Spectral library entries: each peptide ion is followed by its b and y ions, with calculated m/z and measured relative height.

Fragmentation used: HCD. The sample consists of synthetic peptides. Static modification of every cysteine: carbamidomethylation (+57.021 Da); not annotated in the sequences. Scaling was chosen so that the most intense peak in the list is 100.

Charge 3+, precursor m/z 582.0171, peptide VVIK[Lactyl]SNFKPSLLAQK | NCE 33
Masse 147.11 Int. 57 <y1>
Masse 199.14 Int. 56 <b2>
Masse 275.17 Int. 15 <y2>
Masse 346.21 Int. 32 <y3>
Masse 378.73 Int. 13 <y7++>
Masse 459.29 Int. 13 <y4>
Masse 573.34 Int. 9 <y10++>
Masse 616.85 Int. 37 <y11++>
Masse 659.41 Int. 11 <y6>
Masse 716.91 Int. 81 <y12++>
Masse 756.46 Int. 100 <y7>
Masse 773.45 Int. 94 <y13++>
Masse 822.99 Int. 31 <y14++>
Masse 884.56 Int. 21 <y8>
Masse 1031.62 Int. 9 <y9>
Masse 1145.67 Int. 12 <y10>
Masse 1232.70 Int. 34 <y11>

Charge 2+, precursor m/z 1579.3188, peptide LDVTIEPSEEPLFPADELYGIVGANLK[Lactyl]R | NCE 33
Masse 175.12 Int. 19 <y1>
Masse 229.12 Int. 16 <b2>
Masse 429.23 Int. 35 <b4>
Masse 542.32 Int. 12 <b5>
Masse 602.36 Int. 18 <y4>
Masse 671.36 Int. 12 <b6>
Masse 730.42 Int. 46 <y6>
Masse 829.49 Int. 31 <y7>
Masse 942.57 Int. 13 <y8>
Masse 999.59 Int. 41 <y9>
Masse 1162.66 Int. 13 <y10>
Masse 1404.78 Int. 29 <y12>
Masse 1519.81 Int. 12 <y13>
Masse 1687.90 Int. 100 <y15>

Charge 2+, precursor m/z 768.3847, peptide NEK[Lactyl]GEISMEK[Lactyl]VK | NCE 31
Masse 147.11 Int. 34 <y1>
Masse 244.09 Int. 24 <b2>
Masse 246.18 Int. 26 <y2>
Masse 372.18 Int. 3 <b6++>
Masse 444.21 Int. 67 <b3>
Masse 446.30 Int. 24 <y3>
Masse 501.23 Int. 7 <b4>
Masse 575.34 Int. 23 <y4>
Masse 630.27 Int. 17 <b5>
Masse 645.80 Int. 1 <b10++>
Masse 646.84 Int. 15 <y10++>
Masse 706.38 Int. 14 <y5>
Masse 711.36 Int. 2 <y11++>
Masse 743.36 Int. 2 <b6>
Masse 793.41 Int. 74 <y6>
Masse 830.39 Int. 1 <b7>
Masse 906.50 Int. 47 <y7>
Masse 1035.54 Int. 17 <y8>
Masse 1092.56 Int. 100 <y9>
Masse 1292.68 Int. 32 <y10>

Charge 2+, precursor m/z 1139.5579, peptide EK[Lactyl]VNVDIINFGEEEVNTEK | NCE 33
Masse 147.11 Int. 9 <y1>
Masse 276.16 Int. 9 <y2>
Masse 330.17 Int. 100 <b2>
Masse 377.20 Int. 16 <y3>
Masse 429.23 Int. 32 <b3>
Masse 491.25 Int. 55 <y4>
Masse 543.28 Int. 17 <b4>
Masse 590.31 Int. 27 <y5>
Masse 642.35 Int. 17 <b5>
Masse 719.36 Int. 28 <y6>
Masse 757.37 Int. 12 <b6>
Masse 848.40 Int. 20 <y7>
Masse 870.46 Int. 8 <b7>
Masse 977.44 Int. 13 <y8>
Masse 1034.46 Int. 58 <y9>
Masse 1181.53 Int. 40 <y10>
Masse 1295.57 Int. 65 <y11>
Masse 1408.66 Int. 46 <y12>
Masse 1521.74 Int. 18 <y13>
Masse 1636.77 Int. 32 <y14>
Masse 1735.84 Int. 7 <y15>
Masse 1849.88 Int. 7 <y16>

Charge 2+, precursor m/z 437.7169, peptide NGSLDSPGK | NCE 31
Masse 147.11 Int. 75 <y1>
Masse 172.07 Int. 48 <b2>
Masse 204.13 Int. 22 <y2>
Masse 259.10 Int. 18 <b3>
Masse 301.19 Int. 100 <y3>
Masse 308.67 Int. 12 <y6++>
Masse 372.19 Int. 6 <b4>
Masse 388.22 Int. 65 <y4>
Masse 503.25 Int. 85 <y5>
Masse 616.33 Int. 88 <y6>
Masse 671.30 Int. 2 <b7>
Masse 703.36 Int. 46 <y7>
Masse 760.38 Int. 47 <y8>

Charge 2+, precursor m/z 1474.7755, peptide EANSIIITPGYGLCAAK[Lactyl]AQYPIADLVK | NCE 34
Masse 147.11 Int. 21 <y1>
Masse 201.09 Int. 9 <b2>
Masse 246.18 Int. 14 <y2>
Masse 315.13 Int. 37 <b3>
Masse 359.27 Int. 14 <y3>
Masse 402.16 Int. 52 <b4>
Masse 474.29 Int. 28 <y4>
Masse 515.25 Int. 42 <b5>
Masse 545.33 Int. 27 <y5>
Masse 755.47 Int. 100 <y7>
Masse 918.53 Int. 42 <y8>
Masse 1046.59 Int. 14 <y9>
Masse 1117.63 Int. 41 <y10>
Masse 1317.74 Int. 20 <y11>
Masse 1388.78 Int. 15 <y12>

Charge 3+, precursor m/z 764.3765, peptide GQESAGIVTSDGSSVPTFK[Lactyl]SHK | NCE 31
Masse 147.11 Int. 16 <y1>
Masse 186.09 Int. 80 <b2>
Masse 286.16 Int. 1 <y4++>
Masse 315.13 Int. 22 <b3>
Masse 359.70 Int. 1 <y5++>
Masse 371.20 Int. 10 <y3>
Masse 402.16 Int. 4 <b4>
Masse 458.75 Int. 17 <y7++>
Masse 473.20 Int. 2 <b5>
Masse 508.28 Int. 1 <y8++>
Masse 530.22 Int. 3 <b6>
Masse 571.32 Int. 9 <y4>
Masse 595.31 Int. 3 <y10++>
Masse 623.82 Int. 5 <y11++>
Masse 643.30 Int. 9 <b7>
Masse 681.34 Int. 5 <y12++>
Masse 718.39 Int. 10 <y5>
Masse 724.85 Int. 3 <y13++>
Masse 742.37 Int. 5 <b8>
Masse 775.38 Int. 13 <y14++>
Masse 819.44 Int. 8 <y6>
Masse 824.91 Int. 11 <y15++>
Masse 881.45 Int. 3 <y16++>
Masse 909.97 Int. 13 <y17++>
Masse 916.49 Int. 100 <y7>
Masse 945.48 Int. 3 <y18++>
Masse 960.96 Int. 1 <b19++>
Masse 989.00 Int. 4 <y19++>
Masse 1004.48 Int. 29 <b20++>
Masse 1015.56 Int. 7 <y8>
Masse 1053.52 Int. 3 <y20++>
Masse 1117.55 Int. 1 <y21++>
Masse 1189.62 Int. 7 <y10>
Masse 1246.64 Int. 6 <y11>
Masse 1361.67 Int. 4 <y12>
Masse 1448.70 Int. 6 <y13>
Masse 1549.75 Int. 8 <y14>
Masse 1648.82 Int. 4 <y15>

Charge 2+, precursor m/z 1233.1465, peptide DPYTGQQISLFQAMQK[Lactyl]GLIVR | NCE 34
Masse 175.12 Int. 31 <y1>
Masse 213.09 Int. 17 <b2>
Masse 274.19 Int. 8 <y2>
Masse 376.15 Int. 20 <b3>
Masse 387.27 Int. 13 <y3>
Masse 477.20 Int. 16 <b4>
Masse 500.36 Int. 5 <y4>
Masse 534.22 Int. 6 <b5>
Masse 557.38 Int. 28 <y5>
Masse 662.28 Int. 16 <b6>
Masse 757.49 Int. 15 <y6>
Masse 790.34 Int. 24 <b7>
Masse 885.55 Int. 15 <y7>
Masse 903.42 Int. 15 <b8>
Masse 1016.59 Int. 25 <y8>
Masse 1087.63 Int. 33 <y9>
Masse 1215.69 Int. 41 <y10>
Masse 1362.76 Int. 60 <y11>
Masse 1475.84 Int. 28 <y12>
Masse 1562.87 Int. 100 <y13>
Masse 1675.96 Int. 34 <y14>
Masse 1804.01 Int. 15 <y15>
Masse 1989.09 Int. 14 <y17>

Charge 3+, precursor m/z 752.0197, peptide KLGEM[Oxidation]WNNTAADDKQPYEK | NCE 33
Masse 147.11 Int. 18 <y1>
Masse 242.19 Int. 8 <b2>
Masse 276.16 Int. 17 <y2>
Masse 299.21 Int. 3 <b3>
Masse 396.72 Int. 6 <y6++>
Masse 428.25 Int. 7 <b4>
Masse 439.22 Int. 7 <y3>
Masse 454.23 Int. 9 <y7++>
Masse 495.23 Int. 8 <b8++>
Masse 511.74 Int. 4 <y8++>
Masse 536.27 Int. 100 <y4>
Masse 545.75 Int. 20 <b9++>
Masse 547.26 Int. 6 <y9++>
Masse 575.29 Int. 11 <b5>
Masse 582.78 Int. 6 <y10++>
Masse 633.30 Int. 5 <y11++>
Masse 664.33 Int. 8 <y5>
Masse 761.37 Int. 12 <b6>
Masse 792.43 Int. 16 <y6>
Masse 840.39 Int. 4 <y14++>
Masse 859.89 Int. 8 <b15++>
Masse 875.41 Int. 17 <b7>
Masse 907.45 Int. 13 <y7>
Masse 989.45 Int. 16 <b8>
Masse 989.95 Int. 3 <b17++>
Masse 1006.94 Int. 6 <y17++>
Masse 1022.48 Int. 33 <y8>
Masse 1054.47 Int. 9 <b18++>
Masse 1063.48 Int. 4 <y18++>
Masse 1090.50 Int. 9 <b9>
Masse 1093.52 Int. 59 <y9>
Masse 1161.54 Int. 5 <b10>
Masse 1164.55 Int. 36 <y10>
Masse 1232.57 Int. 4 <b11>
Masse 1265.60 Int. 10 <y11>
Masse 1347.60 Int. 5 <b12>
Masse 1379.64 Int. 5 <y12>
Masse 1462.63 Int. 5 <b13>
Masse 1493.69 Int. 4 <y13>

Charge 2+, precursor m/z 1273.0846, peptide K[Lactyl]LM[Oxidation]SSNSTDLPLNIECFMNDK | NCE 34
Masse 147.11 Int. 50 <y1>
Masse 262.14 Int. 34 <y2>
Masse 314.21 Int. 82 <b2>
Masse 376.18 Int. 63 <y3>
Masse 461.24 Int. 100 <b3>
Masse 507.22 Int. 32 <y4>
Masse 654.29 Int. 28 <y5>